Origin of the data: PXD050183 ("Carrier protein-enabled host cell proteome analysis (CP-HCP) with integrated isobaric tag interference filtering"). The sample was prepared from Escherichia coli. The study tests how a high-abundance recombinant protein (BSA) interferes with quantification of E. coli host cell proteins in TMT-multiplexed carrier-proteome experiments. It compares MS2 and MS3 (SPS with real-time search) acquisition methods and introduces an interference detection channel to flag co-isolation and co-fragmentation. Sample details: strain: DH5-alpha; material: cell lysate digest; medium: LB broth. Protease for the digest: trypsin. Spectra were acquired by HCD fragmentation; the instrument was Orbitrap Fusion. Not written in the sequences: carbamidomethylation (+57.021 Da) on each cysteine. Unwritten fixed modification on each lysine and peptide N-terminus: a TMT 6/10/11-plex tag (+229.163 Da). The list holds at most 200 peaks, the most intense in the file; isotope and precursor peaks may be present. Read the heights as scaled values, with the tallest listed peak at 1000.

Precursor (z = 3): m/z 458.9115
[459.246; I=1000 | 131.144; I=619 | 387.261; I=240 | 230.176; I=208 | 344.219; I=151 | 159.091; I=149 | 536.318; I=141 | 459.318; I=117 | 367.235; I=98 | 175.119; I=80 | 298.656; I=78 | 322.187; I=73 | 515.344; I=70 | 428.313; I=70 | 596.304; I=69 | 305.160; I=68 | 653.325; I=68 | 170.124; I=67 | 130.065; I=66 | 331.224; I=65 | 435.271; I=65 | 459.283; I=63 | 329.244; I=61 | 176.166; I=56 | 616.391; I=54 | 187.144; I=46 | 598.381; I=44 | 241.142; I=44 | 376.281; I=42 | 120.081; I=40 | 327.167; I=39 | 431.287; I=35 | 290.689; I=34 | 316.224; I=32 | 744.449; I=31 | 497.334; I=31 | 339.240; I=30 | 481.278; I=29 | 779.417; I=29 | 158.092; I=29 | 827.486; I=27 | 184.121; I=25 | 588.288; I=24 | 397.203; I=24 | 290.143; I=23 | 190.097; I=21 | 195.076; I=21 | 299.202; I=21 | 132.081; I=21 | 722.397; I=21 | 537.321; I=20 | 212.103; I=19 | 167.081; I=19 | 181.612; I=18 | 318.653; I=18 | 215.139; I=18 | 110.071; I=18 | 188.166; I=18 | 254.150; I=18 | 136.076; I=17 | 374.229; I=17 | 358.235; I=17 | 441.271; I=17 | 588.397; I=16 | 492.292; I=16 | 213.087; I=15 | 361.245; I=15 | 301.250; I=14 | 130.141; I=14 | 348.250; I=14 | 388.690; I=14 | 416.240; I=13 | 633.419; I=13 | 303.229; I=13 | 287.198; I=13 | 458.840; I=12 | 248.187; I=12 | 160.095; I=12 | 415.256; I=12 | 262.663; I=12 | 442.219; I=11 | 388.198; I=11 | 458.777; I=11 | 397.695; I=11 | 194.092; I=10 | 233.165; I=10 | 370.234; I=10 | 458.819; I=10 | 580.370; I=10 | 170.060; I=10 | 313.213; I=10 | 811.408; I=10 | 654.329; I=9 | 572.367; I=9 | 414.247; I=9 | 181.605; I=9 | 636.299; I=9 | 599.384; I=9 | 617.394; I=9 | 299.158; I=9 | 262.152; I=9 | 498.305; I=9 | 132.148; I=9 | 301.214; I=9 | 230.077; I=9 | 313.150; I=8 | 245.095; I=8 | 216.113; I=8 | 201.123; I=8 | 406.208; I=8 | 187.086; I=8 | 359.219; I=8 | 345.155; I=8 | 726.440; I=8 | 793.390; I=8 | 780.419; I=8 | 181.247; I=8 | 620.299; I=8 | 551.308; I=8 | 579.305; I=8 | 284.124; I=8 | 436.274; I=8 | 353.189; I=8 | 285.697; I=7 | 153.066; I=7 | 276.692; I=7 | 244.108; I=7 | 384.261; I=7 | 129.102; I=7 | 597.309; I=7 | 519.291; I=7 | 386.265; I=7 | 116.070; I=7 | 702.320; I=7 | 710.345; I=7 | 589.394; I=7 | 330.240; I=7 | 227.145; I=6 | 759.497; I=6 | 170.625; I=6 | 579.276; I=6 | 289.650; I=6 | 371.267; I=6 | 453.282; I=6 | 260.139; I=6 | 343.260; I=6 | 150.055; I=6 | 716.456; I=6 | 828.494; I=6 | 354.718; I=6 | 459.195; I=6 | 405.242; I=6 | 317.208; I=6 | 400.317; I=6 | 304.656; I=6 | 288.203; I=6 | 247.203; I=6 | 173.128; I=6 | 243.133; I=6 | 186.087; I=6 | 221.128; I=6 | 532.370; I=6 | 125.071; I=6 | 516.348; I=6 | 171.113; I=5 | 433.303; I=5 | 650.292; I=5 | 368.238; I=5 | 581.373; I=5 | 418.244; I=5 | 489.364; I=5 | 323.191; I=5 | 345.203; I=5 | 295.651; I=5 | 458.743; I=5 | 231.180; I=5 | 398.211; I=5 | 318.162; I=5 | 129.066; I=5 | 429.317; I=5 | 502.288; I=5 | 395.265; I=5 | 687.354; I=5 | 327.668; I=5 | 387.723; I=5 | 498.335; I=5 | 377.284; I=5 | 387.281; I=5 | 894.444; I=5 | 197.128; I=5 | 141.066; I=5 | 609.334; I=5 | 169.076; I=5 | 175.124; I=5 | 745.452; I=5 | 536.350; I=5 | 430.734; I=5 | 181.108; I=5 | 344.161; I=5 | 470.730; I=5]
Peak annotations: 175.119 y1 +R; 322.187 y2 +F; 435.271 y3 +I; 536.318 y4 +T; 722.397 y5 +W; 779.417 y6 +G; 894.444 y7 +D; 367.235 b1 +H; 184.121 b1 2+; 481.278 b2 +N; 241.142 b2 2+; 596.304 b3 +D; 298.656 b3 2+; 653.325 b4 +G; 327.167 b4 2+; 470.730 b6 2+ +WT; 158.092 y1-NH3; 305.160 y2-NH3; 418.244 y3-NH3; 519.291 y4-NH3; 353.189 y5-NH3 2+; 579.276 b3-NH3; 289.650 b3-H2O 2+; 290.143 b3-NH3 2+; 636.299 b4-NH3; 318.162 b4-H2O 2+; 318.653 b4-NH3 2+; 339.240 a1; 453.282 a2; 110.071 imm. H; 120.081 imm. F; 159.091 imm. W; 130.141 reporter; 131.144 reporter; 132.148 reporter isotope; 160.095 imm. W isotope; 299.158 b3 2+ isotope; 323.191 y2 isotope; 327.668 b4 2+ isotope; 368.238 b1 isotope; 436.274 y3 isotope; 537.321 y4 isotope; 597.309 b3 isotope; 654.329 b4 isotope; 780.419 y6 isotope
Peptide candidates:
#1 HNDGWTIFR, probability 0.99
Mass error: +6.1 ppm; Matched intensity: 35%; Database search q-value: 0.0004; Species: Escherichia coli; Measured neutral mass: 1373.713 Da; Cleavage: one end was not made by the enzyme